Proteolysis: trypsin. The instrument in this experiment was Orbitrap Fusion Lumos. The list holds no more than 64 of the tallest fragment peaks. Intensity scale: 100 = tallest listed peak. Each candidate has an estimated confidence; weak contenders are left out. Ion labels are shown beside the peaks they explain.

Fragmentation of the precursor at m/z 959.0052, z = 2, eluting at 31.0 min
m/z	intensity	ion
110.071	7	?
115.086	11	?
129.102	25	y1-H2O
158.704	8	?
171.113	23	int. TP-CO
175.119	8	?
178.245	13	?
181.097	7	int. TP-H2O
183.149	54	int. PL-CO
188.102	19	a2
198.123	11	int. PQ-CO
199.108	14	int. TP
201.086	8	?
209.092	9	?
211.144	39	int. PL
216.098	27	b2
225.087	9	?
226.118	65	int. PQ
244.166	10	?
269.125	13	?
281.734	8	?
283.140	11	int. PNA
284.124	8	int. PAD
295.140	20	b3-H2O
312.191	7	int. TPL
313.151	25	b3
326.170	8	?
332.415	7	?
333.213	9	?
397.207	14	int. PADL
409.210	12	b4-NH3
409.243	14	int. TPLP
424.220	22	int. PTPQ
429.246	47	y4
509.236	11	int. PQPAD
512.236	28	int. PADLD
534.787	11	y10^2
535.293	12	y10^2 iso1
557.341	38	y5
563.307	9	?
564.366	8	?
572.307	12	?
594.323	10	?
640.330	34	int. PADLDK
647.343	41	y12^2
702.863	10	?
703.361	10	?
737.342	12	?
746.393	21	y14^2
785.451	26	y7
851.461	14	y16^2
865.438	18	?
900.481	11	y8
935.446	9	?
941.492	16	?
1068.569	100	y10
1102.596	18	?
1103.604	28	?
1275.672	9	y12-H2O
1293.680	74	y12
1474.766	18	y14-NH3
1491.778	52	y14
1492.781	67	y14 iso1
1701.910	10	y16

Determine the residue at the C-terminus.
The residue is lysine (K).

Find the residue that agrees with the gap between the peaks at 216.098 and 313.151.
The separation is 97.053, consistent with proline (P) at residue mass 97.053.

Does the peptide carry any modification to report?
No.

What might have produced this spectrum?
NTPLPTPQPADLDKPNAK
Certainty: confident, 99%

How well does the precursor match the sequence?
theoretical_mz=959.0074; error=-2.3 ppm.

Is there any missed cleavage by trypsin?
There are none.